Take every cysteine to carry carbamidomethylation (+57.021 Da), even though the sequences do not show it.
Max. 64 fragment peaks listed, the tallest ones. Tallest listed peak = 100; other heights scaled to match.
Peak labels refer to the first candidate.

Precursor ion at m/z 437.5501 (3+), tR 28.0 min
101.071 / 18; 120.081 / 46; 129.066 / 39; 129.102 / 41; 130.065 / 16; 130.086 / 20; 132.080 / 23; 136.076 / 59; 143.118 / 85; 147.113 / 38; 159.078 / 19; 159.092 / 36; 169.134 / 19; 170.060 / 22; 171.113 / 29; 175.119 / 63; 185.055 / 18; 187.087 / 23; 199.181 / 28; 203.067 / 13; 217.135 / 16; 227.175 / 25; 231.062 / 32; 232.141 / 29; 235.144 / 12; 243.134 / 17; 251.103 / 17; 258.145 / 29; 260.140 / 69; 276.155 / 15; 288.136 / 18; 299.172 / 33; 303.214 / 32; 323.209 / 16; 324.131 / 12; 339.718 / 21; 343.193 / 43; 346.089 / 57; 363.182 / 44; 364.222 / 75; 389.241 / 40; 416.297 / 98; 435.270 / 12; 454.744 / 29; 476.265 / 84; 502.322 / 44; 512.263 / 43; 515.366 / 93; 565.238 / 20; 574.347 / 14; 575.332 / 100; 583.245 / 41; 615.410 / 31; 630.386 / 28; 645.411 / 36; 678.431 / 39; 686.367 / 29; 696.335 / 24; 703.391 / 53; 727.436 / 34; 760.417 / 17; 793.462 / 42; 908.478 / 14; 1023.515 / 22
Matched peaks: 175.12 y1 +R, 303.21 y2 +K, 416.30 y3 +L, 515.37 y4 +V, 678.43 y5 +Y, 339.72 y5^2+, 793.46 y6 +D, 908.48 y7 +D, 454.74 y7^2+, 1023.52 y8 +D, 512.26 y8^2+, 288.14 b2 +TW, 260.14 a2, 346.09 internal DDD, 136.08 imm. Y, 159.09 imm. W
Best hit: TWDDDYVLKR
Estimated confidence: 0.99
Runners-up: none
Intensity explained: 33%
Cleavages seen: 8 of 9
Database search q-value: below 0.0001
Species: Homo sapiens
Measured neutral mass: 1309.628 Da
Residues the ladder does not order: T1-W2

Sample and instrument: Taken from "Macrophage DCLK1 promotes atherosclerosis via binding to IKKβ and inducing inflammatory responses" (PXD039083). The sample originates from Homo sapiens. Proteins were proteolysed with trypsin. Instrument used: Q Exactive Plus. Fragmentation used: HCD.